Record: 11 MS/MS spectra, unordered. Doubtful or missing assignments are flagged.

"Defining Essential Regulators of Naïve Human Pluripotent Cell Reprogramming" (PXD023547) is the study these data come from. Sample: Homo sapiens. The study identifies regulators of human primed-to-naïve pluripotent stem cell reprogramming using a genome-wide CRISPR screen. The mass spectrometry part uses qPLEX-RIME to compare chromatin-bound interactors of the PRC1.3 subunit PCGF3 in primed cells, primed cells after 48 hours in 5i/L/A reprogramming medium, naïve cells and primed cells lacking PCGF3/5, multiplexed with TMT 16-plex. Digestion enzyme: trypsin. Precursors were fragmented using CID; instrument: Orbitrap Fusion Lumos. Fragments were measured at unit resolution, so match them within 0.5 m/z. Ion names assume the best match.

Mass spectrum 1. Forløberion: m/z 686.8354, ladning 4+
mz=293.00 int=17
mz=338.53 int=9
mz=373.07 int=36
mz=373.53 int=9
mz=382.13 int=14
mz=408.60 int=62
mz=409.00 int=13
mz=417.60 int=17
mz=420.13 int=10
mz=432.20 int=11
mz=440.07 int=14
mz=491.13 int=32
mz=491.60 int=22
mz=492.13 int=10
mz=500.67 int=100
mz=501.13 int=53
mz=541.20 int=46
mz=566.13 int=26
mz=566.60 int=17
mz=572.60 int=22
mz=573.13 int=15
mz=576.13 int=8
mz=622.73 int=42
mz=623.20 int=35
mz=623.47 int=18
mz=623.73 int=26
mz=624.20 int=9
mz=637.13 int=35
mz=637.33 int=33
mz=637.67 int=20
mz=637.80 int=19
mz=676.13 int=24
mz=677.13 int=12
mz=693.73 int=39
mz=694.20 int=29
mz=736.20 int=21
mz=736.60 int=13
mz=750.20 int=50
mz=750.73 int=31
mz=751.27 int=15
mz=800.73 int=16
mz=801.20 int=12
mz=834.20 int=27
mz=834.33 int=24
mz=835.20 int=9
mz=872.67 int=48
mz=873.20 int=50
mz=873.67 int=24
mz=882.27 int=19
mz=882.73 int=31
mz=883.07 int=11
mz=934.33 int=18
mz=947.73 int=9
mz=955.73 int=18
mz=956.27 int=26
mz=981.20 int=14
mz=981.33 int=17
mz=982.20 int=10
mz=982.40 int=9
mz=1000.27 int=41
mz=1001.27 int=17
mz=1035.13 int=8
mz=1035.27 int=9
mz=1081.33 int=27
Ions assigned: 432.20 -> y(3) +EQR | 1000.27 -> y(8) | 500.67 -> y(8)++ | 566.13 -> y(9)++ +M | 623.20 -> y(10)++ +N | 736.20 -> y(12)++ +IL | 800.73 -> y(13)++ +E | 882.73 -> y(14)++ +Y | 956.27 -> y(15)++ +F | 420.13 -> b(1) +(+304.21)-D | 834.20 -> b(5) | 981.33 -> b(6) +F | 750.20 -> b(10)++ | 872.67 -> b(12)++ +NM | 338.53 -> y(5)++ or b(3)++ | 676.13 -> y(5) or b(3) | 1035.13 -> b(15)++ or y(17)++ | 982.20 -> b(6) 13C | 1001.27 -> y(8) 13C
Peptide candidates:
* (+304.21)-DQQSAFYEILNMPNLN(+0.98)EEQR, probability 70%
* (+304.21)-DQQSAFYEILNMPN(+0.98)LNEEQR, probability 15%
* (+304.21)-DQQSAFYEILNMPNLNEEQ(+0.98)R, probability 10%
Same sequence; the site is what is uncertain.

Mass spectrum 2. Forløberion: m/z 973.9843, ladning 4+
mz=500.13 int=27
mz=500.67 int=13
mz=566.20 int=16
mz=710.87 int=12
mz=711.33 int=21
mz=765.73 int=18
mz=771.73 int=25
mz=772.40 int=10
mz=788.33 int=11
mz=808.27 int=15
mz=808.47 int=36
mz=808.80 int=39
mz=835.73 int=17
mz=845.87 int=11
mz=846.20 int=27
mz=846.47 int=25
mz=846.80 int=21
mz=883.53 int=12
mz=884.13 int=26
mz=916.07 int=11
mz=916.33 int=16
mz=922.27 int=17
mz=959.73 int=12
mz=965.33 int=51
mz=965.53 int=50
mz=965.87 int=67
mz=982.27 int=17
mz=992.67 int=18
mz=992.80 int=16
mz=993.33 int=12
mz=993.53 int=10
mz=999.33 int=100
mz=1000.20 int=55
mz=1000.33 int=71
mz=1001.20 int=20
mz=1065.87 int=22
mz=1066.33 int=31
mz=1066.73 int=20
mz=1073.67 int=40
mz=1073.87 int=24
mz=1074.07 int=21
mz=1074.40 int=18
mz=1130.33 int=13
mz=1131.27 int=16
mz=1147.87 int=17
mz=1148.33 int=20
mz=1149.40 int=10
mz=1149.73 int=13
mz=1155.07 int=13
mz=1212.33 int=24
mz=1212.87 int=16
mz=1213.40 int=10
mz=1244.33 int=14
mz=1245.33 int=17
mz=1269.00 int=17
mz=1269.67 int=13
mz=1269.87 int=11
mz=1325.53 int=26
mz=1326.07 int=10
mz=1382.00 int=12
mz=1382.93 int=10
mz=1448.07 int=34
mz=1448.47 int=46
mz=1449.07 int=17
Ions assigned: 788.33 -> y(6) | 999.33 -> y(8) +PN | 1130.33 -> y(9) +M | 992.67 -> b(12)++ | 1066.33 -> b(13)++ +F | 1147.87 -> b(14)++ +Y | 1212.33 -> b(15)++ +E | 1269.00 -> b(16)++ +I | 1325.53 -> b(17)++ +L | 1448.07 -> b(19)++ +NM | 1000.20 -> y(8) 13C
Peptide candidates:
* (+304.21)-ADN(+0.98)NFNK(+304.21)EQQNAFYEILNMPNLNEEQR, probability 20%
* (+304.21)-ADNNFN(+0.98)K(+304.21)EQQNAFYEILNMPNLNEEQR, probability 20%
* (+304.21)-ADNN(+0.98)FNK(+304.21)EQQNAFYEILNMPNLNEEQR, probability 20%
* (+304.21)-ADNNFNK(+304.21)EQQN(+0.98)AFYEILNMPNLNEEQR, probability 10%
Same sequence; the site is what is uncertain.

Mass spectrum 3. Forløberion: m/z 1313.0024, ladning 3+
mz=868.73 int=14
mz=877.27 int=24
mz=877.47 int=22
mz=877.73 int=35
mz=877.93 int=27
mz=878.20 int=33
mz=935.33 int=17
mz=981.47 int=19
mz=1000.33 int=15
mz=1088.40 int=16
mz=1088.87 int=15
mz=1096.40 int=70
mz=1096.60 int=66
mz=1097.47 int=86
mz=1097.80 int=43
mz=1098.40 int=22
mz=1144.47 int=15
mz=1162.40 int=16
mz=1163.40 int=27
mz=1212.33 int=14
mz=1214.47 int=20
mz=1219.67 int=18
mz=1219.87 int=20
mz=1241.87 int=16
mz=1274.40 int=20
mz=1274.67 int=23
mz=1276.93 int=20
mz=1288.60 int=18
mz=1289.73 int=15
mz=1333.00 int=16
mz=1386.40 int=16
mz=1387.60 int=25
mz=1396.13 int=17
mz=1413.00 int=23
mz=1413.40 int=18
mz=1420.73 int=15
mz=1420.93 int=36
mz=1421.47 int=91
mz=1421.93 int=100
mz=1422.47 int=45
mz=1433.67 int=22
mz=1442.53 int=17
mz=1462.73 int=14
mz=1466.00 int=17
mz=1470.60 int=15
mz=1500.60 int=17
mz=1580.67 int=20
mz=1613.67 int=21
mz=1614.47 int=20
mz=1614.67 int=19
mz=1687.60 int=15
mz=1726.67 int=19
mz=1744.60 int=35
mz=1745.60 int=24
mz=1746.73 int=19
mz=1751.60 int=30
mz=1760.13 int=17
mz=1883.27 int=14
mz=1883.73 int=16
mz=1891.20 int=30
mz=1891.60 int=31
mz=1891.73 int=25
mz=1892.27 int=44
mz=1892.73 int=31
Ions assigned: -
Peptide candidates: not identified

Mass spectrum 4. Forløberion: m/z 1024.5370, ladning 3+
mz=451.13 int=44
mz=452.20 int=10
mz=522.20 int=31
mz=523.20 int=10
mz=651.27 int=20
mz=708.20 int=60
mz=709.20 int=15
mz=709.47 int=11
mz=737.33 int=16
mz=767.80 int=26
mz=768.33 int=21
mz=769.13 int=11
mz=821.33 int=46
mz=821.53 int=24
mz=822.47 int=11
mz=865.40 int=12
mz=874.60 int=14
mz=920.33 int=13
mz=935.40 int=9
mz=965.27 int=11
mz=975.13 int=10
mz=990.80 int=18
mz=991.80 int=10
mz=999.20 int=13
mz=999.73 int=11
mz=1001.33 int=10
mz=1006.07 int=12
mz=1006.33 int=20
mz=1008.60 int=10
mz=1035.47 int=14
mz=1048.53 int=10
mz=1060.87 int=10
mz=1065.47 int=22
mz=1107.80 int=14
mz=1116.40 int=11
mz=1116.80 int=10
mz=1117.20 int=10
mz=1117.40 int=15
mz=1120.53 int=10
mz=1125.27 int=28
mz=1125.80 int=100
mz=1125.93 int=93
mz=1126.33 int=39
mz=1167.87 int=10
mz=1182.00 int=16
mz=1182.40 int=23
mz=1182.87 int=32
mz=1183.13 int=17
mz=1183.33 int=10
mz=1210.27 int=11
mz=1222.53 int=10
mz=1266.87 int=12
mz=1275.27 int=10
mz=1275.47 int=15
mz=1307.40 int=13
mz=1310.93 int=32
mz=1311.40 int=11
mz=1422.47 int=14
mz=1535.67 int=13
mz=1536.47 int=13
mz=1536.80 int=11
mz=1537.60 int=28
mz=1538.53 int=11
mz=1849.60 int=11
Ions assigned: 451.13 -> y(1) +K(+304.21) | 522.20 -> y(2) +A | 651.27 -> y(3) +E | 708.20 -> y(4) +G | 821.33 -> y(5) +L | 920.33 -> y(6) +V | 1222.53 -> y(9) +STN | 767.80 -> y(12)++ +PSQ | 1060.87 -> y(16)++ | 1167.87 -> y(18)++ +QS | 737.33 -> b(4) | 865.40 -> b(5) +Q | 1065.47 -> b(7) +SL | 1422.47 -> b(9) +K(+114.03)D | 1537.60 -> b(10) +D | 1125.80 -> b(17)++ | 1182.87 -> b(18)++ +L | 1275.47 -> b(20)++ +GE | 1310.93 -> b(21)++ +A | 935.40 -> b(6)-NH3 | 452.20 -> y(1) 13C | 523.20 -> y(2) 13C | 709.20 -> y(4) 13C | 1538.53 -> b(10) 13C
Peptide candidates:
* (+304.21)-N(+0.98)GFIQSLK(+114.03)DDPSQSTNVLGEAK(+304.21), probability 40%

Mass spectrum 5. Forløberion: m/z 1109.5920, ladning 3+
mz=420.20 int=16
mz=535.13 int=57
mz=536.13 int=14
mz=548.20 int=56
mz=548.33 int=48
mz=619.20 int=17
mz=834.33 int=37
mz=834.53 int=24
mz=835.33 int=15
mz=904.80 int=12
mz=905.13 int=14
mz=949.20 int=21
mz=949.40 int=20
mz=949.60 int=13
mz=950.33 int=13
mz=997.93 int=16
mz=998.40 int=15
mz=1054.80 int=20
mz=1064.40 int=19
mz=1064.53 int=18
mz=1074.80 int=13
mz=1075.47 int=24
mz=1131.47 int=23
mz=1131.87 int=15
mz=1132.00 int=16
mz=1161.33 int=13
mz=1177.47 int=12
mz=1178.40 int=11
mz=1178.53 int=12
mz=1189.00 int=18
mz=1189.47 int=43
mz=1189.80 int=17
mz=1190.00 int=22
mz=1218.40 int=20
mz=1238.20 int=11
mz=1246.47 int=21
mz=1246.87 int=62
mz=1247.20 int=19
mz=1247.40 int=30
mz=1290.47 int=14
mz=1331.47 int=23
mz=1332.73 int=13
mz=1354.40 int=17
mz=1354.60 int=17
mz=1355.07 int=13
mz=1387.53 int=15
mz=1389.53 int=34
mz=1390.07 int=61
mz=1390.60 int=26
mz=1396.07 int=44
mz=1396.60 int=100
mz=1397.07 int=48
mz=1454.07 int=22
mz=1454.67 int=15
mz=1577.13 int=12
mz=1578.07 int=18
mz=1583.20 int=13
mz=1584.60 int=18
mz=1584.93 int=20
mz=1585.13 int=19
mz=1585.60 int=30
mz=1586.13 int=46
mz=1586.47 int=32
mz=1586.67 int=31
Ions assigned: 548.20 -> y(2) +PK(+304.21) | 619.20 -> y(3) +A | 834.33 -> y(5) +SQ | 949.20 -> y(6) +D | 1064.40 -> y(7) +N(+0.98) | 1177.47 -> y(8) +L | 905.13 -> y(11)++ +AQK(+304.21) | 997.93 -> y(13)++ +GE | 1054.80 -> y(14)++ +L | 1396.60 -> y(21)++ | 1454.07 -> y(22)++ +D | 420.20 -> b(1) +(+304.21)-D | 535.13 -> b(2) +D | 1332.73 -> b(10) | 1389.53 -> b(11) +G | 1075.47 -> b(15)++ | 1132.00 -> b(16)++ +L | 1189.47 -> b(17)++ +N(+0.98) | 1246.87 -> b(18)++ +D | 1290.47 -> b(19)++ +S | 1354.60 -> b(20)++ +Q | 1390.07 -> b(21)++ +A | 1238.20 -> b(18)-H2O++ | 536.13 -> b(2) 13C | 1178.40 -> y(8) 13C
Peptide candidates:
* (+304.21)-DDPSQSAN(+0.98)VLGEAQK(+304.21)LN(+0.98)DSQAPK(+304.21), probability 40%
* (+304.21)-DDPSQ(+0.98)SANVLGEAQK(+304.21)LN(+0.98)DSQAPK(+304.21), probability 35%
* (+304.21)-DDPSQSANVLGEAQ(+0.98)K(+304.21)LN(+0.98)DSQAPK(+304.21), probability 5%
Same sequence; the site is what is uncertain.

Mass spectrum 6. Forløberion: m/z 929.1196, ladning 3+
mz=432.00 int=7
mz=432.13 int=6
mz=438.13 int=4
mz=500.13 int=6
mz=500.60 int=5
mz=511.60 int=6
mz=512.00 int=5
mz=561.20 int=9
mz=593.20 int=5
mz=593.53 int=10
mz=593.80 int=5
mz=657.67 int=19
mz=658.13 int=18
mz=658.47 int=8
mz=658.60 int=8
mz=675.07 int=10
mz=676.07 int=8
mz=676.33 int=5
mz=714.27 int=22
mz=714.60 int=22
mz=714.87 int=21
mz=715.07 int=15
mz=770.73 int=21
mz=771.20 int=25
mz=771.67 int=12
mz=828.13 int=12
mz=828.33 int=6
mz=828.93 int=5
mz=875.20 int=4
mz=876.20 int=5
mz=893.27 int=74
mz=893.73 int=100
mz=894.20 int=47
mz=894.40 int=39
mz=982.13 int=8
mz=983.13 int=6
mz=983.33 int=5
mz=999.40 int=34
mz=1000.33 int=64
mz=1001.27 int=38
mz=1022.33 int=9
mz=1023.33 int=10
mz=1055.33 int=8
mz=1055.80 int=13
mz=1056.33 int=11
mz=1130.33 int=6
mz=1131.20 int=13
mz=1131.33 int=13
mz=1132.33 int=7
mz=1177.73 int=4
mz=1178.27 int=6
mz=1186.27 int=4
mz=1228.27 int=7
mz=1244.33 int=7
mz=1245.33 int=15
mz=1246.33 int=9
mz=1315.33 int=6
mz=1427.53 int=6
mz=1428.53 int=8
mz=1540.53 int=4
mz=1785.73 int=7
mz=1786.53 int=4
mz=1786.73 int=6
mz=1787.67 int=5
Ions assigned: 432.00 -> y(3) +EQR | 561.20 -> y(4) +E | 675.07 -> y(5) +N | 1000.33 -> y(8) +PN(+0.98)L | 500.60 -> y(8)++ | 1131.20 -> y(9) +M | 1245.33 -> y(10) +N | 875.20 -> b(5) | 1022.33 -> b(6) +F | 511.60 -> b(6)++ | 657.67 -> b(8)++ +YE | 1427.53 -> b(9) +I | 714.27 -> b(9)++ | 1540.53 -> b(10) +L | 770.73 -> b(10)++ | 828.13 -> b(11)++ +N | 1785.73 -> b(12) +M | 893.73 -> b(12)++ | 999.40 -> b(14)++ +PN(+0.98) | 1055.80 -> b(15)++ +L | 658.13 -> y(5)-NH3 | 1001.27 -> y(8) 13C | 1246.33 -> y(10) 13C | 1786.53 -> b(12) 13C
Peptide candidates:
* (+304.21)-EQQNAFYEILNMPN(+0.98)LNEEQR, probability 30%
* (+304.21)-EQQNAFYEILNMPNLN(+0.98)EEQR, probability 10%
Same sequence; the site is what is uncertain.

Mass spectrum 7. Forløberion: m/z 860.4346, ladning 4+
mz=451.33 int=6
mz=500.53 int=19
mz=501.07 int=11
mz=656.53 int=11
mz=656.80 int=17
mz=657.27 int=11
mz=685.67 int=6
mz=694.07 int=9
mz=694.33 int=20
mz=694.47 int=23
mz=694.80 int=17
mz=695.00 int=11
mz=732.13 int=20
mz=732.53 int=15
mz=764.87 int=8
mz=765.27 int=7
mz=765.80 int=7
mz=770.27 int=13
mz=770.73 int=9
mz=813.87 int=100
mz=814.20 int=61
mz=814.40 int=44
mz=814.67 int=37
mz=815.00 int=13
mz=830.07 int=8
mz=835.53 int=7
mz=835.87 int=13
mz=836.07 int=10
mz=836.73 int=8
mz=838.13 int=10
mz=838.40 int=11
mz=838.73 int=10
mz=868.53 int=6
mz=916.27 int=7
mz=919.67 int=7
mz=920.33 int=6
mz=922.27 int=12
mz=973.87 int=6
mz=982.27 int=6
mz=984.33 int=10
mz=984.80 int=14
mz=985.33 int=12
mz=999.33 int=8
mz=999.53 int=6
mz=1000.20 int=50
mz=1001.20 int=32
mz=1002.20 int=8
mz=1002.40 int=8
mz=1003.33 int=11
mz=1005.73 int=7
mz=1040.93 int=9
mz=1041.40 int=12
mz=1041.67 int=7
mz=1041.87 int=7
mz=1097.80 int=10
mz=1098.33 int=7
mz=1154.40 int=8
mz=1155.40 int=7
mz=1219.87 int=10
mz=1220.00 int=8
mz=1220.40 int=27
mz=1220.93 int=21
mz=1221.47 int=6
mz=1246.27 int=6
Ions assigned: 1000.20 -> y(8) | 1220.93 -> y(20)++ | 999.53 -> b(3) +(+304.21)-FN(+0.98)K(+304.21) | 500.53 -> b(3)++ | 764.87 -> b(8)++ | 838.40 -> b(9)++ +F | 984.80 -> b(11)++ +YE | 1041.40 -> b(12)++ +I | 1097.80 -> b(13)++ +L | 657.27 -> y(5)-H2O | 1001.20 -> y(8) 13C
Peptide candidates:
* (+304.21)-FN(+0.98)K(+304.21)DQQSAFYEILNMPN(+0.98)LNEEQR, probability 15%
* (+304.21)-FNK(+304.21)DQ(+0.98)QSAFYEILNMPN(+0.98)LNEEQR, probability 5%
* (+304.21)-FNK(+304.21)DQQ(+0.98)SAFYEILNMPN(+0.98)LNEEQR, probability 5%
Same sequence; the site is what is uncertain.

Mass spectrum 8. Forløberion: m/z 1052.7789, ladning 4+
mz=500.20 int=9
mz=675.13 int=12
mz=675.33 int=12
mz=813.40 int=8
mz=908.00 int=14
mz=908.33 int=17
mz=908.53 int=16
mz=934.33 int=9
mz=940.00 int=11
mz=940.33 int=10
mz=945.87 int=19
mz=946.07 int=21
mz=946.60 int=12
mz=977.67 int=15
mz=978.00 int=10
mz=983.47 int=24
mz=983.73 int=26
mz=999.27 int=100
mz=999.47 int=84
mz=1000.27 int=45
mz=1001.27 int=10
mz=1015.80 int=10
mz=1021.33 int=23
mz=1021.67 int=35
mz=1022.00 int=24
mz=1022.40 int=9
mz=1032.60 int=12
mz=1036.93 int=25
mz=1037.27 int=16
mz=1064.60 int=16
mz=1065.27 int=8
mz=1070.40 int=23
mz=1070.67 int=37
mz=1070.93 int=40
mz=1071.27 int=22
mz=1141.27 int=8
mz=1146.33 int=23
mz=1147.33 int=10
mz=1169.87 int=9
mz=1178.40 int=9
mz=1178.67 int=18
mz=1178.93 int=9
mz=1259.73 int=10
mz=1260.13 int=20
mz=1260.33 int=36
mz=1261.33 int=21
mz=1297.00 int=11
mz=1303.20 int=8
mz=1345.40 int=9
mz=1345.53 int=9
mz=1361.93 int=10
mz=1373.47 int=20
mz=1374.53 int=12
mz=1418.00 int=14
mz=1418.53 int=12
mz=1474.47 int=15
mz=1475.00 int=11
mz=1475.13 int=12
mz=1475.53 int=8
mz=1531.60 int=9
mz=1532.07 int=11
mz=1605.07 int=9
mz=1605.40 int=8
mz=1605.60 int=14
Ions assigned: 675.13 -> y(5) | 999.27 -> y(8) +PNL | 500.20 -> y(8)++ | 1146.33 -> y(9) +M(+15.99) | 1260.33 -> y(10) +N | 1373.47 -> y(11) +L | 1297.00 -> b(17)++ | 1361.93 -> b(18)++ +E | 1418.00 -> b(19)++ +I | 945.87 -> b(19)+++ | 1474.47 -> b(20)++ +L | 1532.07 -> b(21)++ +N | 1021.67 -> b(21)+++ | 1605.60 -> b(22)++ +M(+15.99) | 1070.67 -> b(22)+++ | 1178.67 -> b(25)+++ +PNL | 1259.73 -> b(27)+++ +NE | 1345.40 -> b(29)+++ +EQ | 1147.33 -> y(9) 13C | 1261.33 -> y(10) 13C | 1374.53 -> y(11) 13C
Peptide candidates:
* ADAQQNK(+304.21)FNK(+304.21)DQQSAFYEILNM(+15.99)PNLNEEQR, probability 90%

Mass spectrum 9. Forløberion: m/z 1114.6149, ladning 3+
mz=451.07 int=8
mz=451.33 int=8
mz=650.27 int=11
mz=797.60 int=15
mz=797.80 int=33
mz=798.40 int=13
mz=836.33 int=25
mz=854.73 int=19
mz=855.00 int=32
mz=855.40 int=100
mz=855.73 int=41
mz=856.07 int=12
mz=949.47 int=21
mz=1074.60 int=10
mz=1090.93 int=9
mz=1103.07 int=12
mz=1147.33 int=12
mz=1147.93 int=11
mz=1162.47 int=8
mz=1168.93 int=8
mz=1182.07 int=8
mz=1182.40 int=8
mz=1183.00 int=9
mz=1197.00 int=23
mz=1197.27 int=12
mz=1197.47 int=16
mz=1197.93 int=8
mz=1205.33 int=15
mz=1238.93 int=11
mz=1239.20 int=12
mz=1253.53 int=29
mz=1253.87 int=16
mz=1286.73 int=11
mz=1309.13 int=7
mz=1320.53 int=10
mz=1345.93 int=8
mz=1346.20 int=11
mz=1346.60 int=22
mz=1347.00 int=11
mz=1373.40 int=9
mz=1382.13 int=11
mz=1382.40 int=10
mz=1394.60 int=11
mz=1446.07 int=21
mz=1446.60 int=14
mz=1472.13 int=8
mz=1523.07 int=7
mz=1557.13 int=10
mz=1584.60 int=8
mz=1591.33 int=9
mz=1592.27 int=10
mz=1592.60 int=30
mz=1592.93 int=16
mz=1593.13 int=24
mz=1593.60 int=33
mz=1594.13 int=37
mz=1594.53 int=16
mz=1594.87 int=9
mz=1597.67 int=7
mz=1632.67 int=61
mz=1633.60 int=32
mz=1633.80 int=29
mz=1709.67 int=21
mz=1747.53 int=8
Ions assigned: 451.07 -> y(1) +K(+304.21) | 650.27 -> y(3) +AQ | 836.33 -> y(5) +GE | 949.47 -> y(6) +L | 1162.47 -> y(8) +NV | 1320.53 -> y(10) +SA | 1632.67 -> y(13) +PSQ | 1747.53 -> y(14) +D | 1594.87 -> b(9) | 797.80 -> b(9)++ | 1709.67 -> b(10) +D | 855.40 -> b(10)++ | 1090.93 -> b(15)++ | 1147.33 -> b(16)++ +N | 1197.00 -> b(17)++ +V | 1253.53 -> b(18)++ +L | 1346.60 -> b(20)++ +GE | 1382.13 -> b(21)++ +A | 1446.07 -> b(22)++ +Q | 1239.20 -> y(18)-H2O++ | 1633.60 -> y(13) 13C
Peptide candidates:
* (+304.21)-N(-17.03)GFIQSLK(+304.21)DDPSQSANVLGEAQK(+304.21), probability 55%
* (+304.21)-NGFIQ(-17.03)SLK(+304.21)DDPSQSANVLGEAQK(+304.21), probability 10%
Same sequence; the site is what is uncertain.

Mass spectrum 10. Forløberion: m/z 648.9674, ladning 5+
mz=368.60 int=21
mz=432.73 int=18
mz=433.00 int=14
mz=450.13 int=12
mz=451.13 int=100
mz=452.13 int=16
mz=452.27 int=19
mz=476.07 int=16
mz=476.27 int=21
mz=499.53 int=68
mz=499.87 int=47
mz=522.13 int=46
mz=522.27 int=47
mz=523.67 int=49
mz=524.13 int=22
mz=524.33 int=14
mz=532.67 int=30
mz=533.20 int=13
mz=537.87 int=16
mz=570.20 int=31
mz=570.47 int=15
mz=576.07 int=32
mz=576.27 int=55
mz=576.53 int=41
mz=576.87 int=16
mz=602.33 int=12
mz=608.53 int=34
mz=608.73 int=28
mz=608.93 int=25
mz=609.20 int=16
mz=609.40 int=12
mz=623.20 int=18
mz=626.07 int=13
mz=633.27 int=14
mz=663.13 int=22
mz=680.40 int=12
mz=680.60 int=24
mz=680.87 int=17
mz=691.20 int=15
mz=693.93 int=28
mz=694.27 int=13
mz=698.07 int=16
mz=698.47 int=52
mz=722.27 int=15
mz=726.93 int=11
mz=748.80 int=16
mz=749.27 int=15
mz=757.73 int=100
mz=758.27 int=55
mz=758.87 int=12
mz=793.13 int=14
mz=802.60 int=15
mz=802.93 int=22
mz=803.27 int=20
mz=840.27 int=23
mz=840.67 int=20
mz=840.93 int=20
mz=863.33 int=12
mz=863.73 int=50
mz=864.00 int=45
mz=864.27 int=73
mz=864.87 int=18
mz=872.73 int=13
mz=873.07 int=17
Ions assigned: 451.13 -> y(1) +K(+304.21) | 522.27 -> y(2) +A | 722.27 -> y(4) +AE | 757.73 -> y(12)++ | 873.07 -> y(14)++ +DD | 476.07 -> b(2) +(+304.21)-NG | 623.20 -> b(3) +F | 864.27 -> b(5) +IQ | 748.80 -> b(8)++ or y(12)-H2O++ | 863.73 -> b(10)++ or y(14)-H2O++ | 452.13 -> y(1) 13C
Peptide candidates:
* (+304.21)-NGFIQSLK(+304.21)DDPSQS(-18.01)ANLLAEAK(+304.21), probability 15%
* (+304.21)-NGFIQSLK(+304.21)DDPS(-18.01)QSANLLAEAK(+304.21), probability 15%
* (+304.21)-NGFIQSLK(+304.21)DDPSQSANLLAE(-18.01)AK(+304.21), probability 5%
Same sequence; the site is what is uncertain.

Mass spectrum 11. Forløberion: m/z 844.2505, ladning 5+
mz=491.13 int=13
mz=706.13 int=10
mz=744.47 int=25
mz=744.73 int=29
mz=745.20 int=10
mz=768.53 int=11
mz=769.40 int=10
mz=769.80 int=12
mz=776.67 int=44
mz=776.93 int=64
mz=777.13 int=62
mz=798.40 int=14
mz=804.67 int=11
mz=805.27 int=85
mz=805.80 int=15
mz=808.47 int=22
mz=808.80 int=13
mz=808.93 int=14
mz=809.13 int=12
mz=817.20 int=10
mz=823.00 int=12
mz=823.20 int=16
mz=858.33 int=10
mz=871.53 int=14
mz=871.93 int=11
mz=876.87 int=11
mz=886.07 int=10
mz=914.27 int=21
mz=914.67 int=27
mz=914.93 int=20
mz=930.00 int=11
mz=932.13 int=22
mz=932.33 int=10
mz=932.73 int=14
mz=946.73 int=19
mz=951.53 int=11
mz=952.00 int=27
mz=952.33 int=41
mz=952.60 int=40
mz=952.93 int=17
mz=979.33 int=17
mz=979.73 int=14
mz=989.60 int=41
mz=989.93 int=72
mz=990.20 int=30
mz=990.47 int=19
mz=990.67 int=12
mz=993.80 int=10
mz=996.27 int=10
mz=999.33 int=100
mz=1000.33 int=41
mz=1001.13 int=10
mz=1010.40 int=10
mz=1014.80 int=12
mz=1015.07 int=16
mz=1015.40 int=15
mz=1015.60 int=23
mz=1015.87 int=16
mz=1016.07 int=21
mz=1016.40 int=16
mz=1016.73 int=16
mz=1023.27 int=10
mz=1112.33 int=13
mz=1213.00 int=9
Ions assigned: -
Peptide candidates: no reliable match